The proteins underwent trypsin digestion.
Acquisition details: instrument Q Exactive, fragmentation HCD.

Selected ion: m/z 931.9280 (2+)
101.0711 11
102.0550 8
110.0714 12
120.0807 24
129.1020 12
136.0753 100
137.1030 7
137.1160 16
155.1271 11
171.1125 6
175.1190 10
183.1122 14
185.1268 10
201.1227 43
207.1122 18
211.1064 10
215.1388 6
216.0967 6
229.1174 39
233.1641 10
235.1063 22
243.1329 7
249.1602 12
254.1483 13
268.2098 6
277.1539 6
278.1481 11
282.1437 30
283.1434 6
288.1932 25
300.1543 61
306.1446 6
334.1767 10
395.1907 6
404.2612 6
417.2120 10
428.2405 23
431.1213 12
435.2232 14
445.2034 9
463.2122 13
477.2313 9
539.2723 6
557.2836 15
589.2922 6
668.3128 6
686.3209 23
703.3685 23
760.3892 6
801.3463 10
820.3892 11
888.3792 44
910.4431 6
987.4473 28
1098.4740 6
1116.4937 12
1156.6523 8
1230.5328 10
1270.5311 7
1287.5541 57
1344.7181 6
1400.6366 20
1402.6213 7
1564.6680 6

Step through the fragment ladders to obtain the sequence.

Taking the precursor at m/z 931.9280 with its charge of 2+, we get a neutral mass of 1861.841 Da.

Series: y; read from: C-terminus; start: water plus a proton (19.018):
y1 155.1271: +136.1093 = K(+8.01)
y2 268.2098: +113.0827 = L/I
y3 428.2405: +160.0307 = C(+57.02)
y4 557.2836: +129.0431 = E
y5 686.3209: +129.0373 = E
y6 801.3463: +115.0254 = D
y7 888.3792: +87.0329 = S
y8 987.4473: +99.0681 = V
y9 1116.4937: +129.0464 = E
y10 1230.5328: +114.0391 = N
y11 1287.5541: +57.0213 = G
y12 1400.6366: +113.0825 = L/I
Delta (MH+ - last y): 462.21 = a gap that this step does not resolve

The b ions, taken from the N-terminus, build up from a proton (1.007):
b2 229.1174: +228.1101 = a gap, perhaps D + L/I, or E + V, or M + P
b3 300.1543: +71.0369 = A
b4 463.2122: +163.0579 = Y

Result: [gap 228.1101]AYLGNEVSDEEC[+57.0215]LK[+8.0142], incomplete where a mass is shown. I and L are not distinguished.

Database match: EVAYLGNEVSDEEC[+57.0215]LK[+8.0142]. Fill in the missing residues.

228.1101 Da is EV, whose residues add up to 228.111.
Peptide mass: 1861.850 Da (calculated).

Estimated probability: 0.99
Peak assignments: a(1) 102.0550 | imm. Y 136.0753 | y(1)-H2O 137.1160 | y(1) 155.1271 | internal-VA 171.1125 | a(2) 201.1227 | internal-AY-CO 207.1122 | b(2)-H2O 211.1064 | b(2) 229.1174 | internal-AY 235.1063 | internal-YL-CO 249.1602 | y(2) 268.2098 | internal-YL 277.1539 | b(3)-H2O 282.1437 | b(3) 300.1543 | internal-VAY 334.1767 | y(3) 428.2405 | a(4) 435.2232 | b(4)-H2O 445.2034 | b(4) 463.2122 | y(4)-H2O 539.2723 | y(4) 557.2836 | y(5)-H2O 668.3128 | y(5) 686.3209 | y(6) 801.3463 | y(7) 888.3792 | y(8) 987.4473 | y(9)-H2O 1098.4740 | y(9) 1116.4937 | y(10) 1230.5328 | y(11)-NH3 1270.5311 | y(11) 1287.5541 | y(12) 1400.6366